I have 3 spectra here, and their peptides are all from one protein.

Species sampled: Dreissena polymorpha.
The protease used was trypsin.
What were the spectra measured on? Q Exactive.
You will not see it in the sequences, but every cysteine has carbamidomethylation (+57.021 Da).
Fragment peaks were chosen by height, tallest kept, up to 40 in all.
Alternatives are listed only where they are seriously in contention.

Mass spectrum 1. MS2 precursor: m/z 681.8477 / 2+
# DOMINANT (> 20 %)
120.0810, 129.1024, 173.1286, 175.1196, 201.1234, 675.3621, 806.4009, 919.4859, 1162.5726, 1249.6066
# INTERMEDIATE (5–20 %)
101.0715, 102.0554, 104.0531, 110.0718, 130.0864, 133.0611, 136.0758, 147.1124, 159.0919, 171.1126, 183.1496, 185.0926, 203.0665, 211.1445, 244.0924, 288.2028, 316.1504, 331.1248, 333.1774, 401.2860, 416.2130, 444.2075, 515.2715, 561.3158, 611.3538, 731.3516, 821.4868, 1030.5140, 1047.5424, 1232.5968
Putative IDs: {"ISDQIMNCLLR": "99%"}
Fragment matches:
y6: 806.4009
y7: 919.4859
y5: 675.3621
y10: 1249.6066
a2: 173.1286
y1: 175.1196
b2: 201.1234
y9: 1162.5726
y8: 1047.5424
internal DQ: 244.0924
internal SDQ: 331.1248
b4: 444.2075
Imm-Q: 101.0715
y8-NH3: 1030.5140
y4: 561.3158
y2: 288.2028
internal SD: 203.0665
Imm-M: 104.0531
y3: 401.2860
b3: 316.1504
a4: 416.2130

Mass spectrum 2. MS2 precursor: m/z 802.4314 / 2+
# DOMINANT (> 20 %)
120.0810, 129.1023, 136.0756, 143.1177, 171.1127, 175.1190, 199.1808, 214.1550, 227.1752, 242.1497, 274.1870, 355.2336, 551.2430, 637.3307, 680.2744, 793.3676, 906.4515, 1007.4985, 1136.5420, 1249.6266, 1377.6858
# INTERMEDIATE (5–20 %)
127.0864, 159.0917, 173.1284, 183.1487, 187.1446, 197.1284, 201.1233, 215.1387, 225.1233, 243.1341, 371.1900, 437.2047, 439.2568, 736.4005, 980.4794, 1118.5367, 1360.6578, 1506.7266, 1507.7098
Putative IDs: {"ILQLETIIESSSDR": "99%"}
Fragment matches:
y7: 793.3676
y10: 1136.5420
y9: 1007.4985
y11: 1249.6266
y1: 175.1190
b3: 355.2336
a2: 199.1808
internal LQ: 242.1497
y8: 906.4515
y5: 551.2430
b2: 227.1752
y12: 1377.6858
internal LQ-CO: 214.1550
internal TI-H2O: 197.1284
y10-H2O: 1118.5367
internal TI: 215.1387
y12-NH3: 1360.6578
internal QLE: 371.1900
internal TI-CO: 187.1446
internal LE-H2O: 225.1233
internal LE: 243.1341

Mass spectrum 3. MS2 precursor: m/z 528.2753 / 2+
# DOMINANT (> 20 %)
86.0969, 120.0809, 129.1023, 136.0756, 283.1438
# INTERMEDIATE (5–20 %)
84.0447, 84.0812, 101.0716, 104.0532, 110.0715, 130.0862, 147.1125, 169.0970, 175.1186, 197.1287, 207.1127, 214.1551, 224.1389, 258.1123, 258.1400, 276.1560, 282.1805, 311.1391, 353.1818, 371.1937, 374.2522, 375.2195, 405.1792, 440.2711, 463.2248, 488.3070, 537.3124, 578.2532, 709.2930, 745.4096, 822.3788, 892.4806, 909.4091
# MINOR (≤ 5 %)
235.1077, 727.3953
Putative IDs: {"YFEQIVEK": "99%"}
Fragment matches:
Imm-Y: 136.0756
Imm-L/I: 86.0969
Imm-F: 120.0809
a2: 283.1438
y1-H2O: 129.1023
y6: 745.4096
Imm-K-NH3: 84.0812
y1: 147.1125
y3: 375.2195
y7: 892.4806
internal EQI: 371.1937
internal EQI-H2O: 353.1818
Imm-Q: 101.0716
Imm-E-H2O: 84.0447
y2: 276.1560
y1-NH3: 130.0862
internal FEQ: 405.1792
b2: 311.1391
y4: 488.3070
y6-H2O: 727.3953
Probably co-isolated: FSLMDNSSR (2+, m/z 528.74): y1 175.1186, b2 235.1077, y4 463.2248, y5 578.2532, y6 709.2930, y7 822.3788, y8 909.4091

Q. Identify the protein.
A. Importin N-terminal domain-containing protein (DPMN_172139, A0A9D4IFS8).

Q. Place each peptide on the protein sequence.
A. YFEQIVEK (502-509), ILQLETIIESSSDR (561-574), ISDQIMNCLLR (603-613).

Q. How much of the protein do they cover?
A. Covered residues: 33/879 (4%).